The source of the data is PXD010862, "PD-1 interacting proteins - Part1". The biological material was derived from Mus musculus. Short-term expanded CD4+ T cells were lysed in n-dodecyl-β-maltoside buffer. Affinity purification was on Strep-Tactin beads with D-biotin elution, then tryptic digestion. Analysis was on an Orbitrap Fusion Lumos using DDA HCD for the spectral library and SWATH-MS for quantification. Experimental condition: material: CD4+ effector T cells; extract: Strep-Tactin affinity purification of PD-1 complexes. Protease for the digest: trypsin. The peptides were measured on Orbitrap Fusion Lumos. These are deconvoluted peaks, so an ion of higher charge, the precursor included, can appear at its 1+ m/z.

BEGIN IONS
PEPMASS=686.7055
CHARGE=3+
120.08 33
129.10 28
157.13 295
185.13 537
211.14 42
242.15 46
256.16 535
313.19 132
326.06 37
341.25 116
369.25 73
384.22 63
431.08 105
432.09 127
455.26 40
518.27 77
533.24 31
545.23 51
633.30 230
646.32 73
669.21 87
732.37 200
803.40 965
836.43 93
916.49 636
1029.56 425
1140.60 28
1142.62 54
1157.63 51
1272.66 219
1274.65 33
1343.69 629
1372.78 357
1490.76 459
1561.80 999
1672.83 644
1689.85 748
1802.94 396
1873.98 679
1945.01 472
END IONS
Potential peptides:
  IAALQAFADQLIAVDHYAK - confident
Mods: none
Monoisotopic mass: 2057.0946 Da
Precursor mass error: +0.0 ppm
Explained intensity: 91%
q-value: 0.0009
Source protein: Spectrin alpha chain, non-erythrocytic 1 (Sptan1, P16546)
Protein positions: 1501-1519
Taxon: Mus musculus
Observed mass: 2057.095 Da
Order not fixed by the main ion series: Q10-L11, H16-K19
Fragment assignments: [(518.27, "y4+"), (633.30, "y5+"), (732.37, "y6+"), (803.40, "y7+"), (916.49, "y8+"), (1157.63, "y10+"), (1272.66, "y11+"), (1343.69, "y12+"), (1490.76, "y13+"), (1561.80, "y14+"), (1689.85, "y15+"), (1802.94, "y16+"), (1873.98, "y17+"), (1945.01, "y18+"), (185.13, "b2+"), (256.16, "b3+"), (369.25, "b4+"), (1142.62, "b11+"), (129.10, "y1-H2O+"), (1140.60, "y10-NH3+"), (1672.83, "y15-NH3+"), (836.43, "y15-H2O++"), (157.13, "a2+"), (341.25, "a4+"), (1029.56, "precursor++"), (242.15, "internal-LQ"), (313.19, "internal-ALQ"), (384.22, "internal-AALQ"), (120.08, "imm. F")]